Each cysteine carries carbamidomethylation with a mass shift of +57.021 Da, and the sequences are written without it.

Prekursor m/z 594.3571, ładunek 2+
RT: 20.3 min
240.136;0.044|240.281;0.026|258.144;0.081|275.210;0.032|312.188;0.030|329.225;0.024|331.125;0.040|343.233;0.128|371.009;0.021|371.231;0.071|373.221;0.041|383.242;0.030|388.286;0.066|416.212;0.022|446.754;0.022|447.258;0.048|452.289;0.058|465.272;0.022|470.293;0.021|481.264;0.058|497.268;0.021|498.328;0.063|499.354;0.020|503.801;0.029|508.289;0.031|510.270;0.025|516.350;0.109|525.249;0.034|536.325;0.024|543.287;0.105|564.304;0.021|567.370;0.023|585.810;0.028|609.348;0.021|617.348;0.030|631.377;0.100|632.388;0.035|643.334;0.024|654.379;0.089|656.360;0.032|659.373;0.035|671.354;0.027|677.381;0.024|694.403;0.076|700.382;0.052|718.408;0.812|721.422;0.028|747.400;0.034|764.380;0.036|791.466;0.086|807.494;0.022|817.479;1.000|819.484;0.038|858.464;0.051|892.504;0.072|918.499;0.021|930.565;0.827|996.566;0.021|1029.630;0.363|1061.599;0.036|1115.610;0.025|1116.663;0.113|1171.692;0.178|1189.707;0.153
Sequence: ASVIVSDQLKK (near certain, 99%)
Modified residues: none | Theoretical neutral mass: 1186.6921 Da | Precursor mass error: +6.3 ppm | Matched intensity: 66% | Precursor neutral mass: 1186.700 Da | Residues the ladder does not order: none
Fragment annotation: 817.479 [y7], 930.565 [y8], 718.408 [y6], 1029.630 [y9], 343.233 [a4], 1116.663 [y10], 516.350 [y4], 631.377 [y5], 258.144 [b3], 371.231 [b4], 388.286 [y3], 452.289 [b5-H2O], 240.136 [b3-H2O], 331.125 [internal-SDQ], 275.210 [y2], 470.293 [b5]

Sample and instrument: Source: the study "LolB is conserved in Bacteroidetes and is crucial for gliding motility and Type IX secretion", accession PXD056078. Sampled organism(s): Flavobacterium johnsoniae. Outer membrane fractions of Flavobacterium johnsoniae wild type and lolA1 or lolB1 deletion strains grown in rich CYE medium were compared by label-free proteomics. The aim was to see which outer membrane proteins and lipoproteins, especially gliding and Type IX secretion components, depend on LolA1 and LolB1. Digestion of the proteins employed trypsin. Recorded on timsTOF Pro.